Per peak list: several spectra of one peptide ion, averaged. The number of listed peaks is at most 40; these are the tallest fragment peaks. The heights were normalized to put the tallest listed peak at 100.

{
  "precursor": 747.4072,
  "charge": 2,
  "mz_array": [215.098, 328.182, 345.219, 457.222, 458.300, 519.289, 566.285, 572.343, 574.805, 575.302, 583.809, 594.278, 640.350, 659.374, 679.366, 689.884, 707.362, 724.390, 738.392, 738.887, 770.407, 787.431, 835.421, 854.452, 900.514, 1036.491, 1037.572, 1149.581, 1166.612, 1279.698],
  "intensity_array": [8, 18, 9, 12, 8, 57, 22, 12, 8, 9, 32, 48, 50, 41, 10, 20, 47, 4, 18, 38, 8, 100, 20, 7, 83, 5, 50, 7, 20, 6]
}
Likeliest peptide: DVLEHLQSNLGLR
Confidence in the match: 99%
Runners-up: none found
Monoisotopic mass: 1492.7998 Da; Bonds covered: 10 of 12
Annotation:
787.431  y7
900.514  y8
519.289  y9^2
640.350  y11^2
1037.572  y9
594.278  b5
707.362  b6
659.374  y6
738.887  p-NH3^2
583.809  y10^2
566.285  b10-H2O^2
835.421  b7
689.884  y12^2
1166.612  y10
738.392  p-H2O^2
328.182  b3
572.343  y5
457.222  b4
679.366  a6
575.302  y10-H2O^2 M+1
345.219  y3
574.805  y10-H2O^2
215.098  b2
770.407  y7-NH3
458.300  y4
1149.581  b10
1279.698  y11
1036.491  b9

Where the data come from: The analysed material came from Zea mays. Spectra were acquired by CID fragmentation.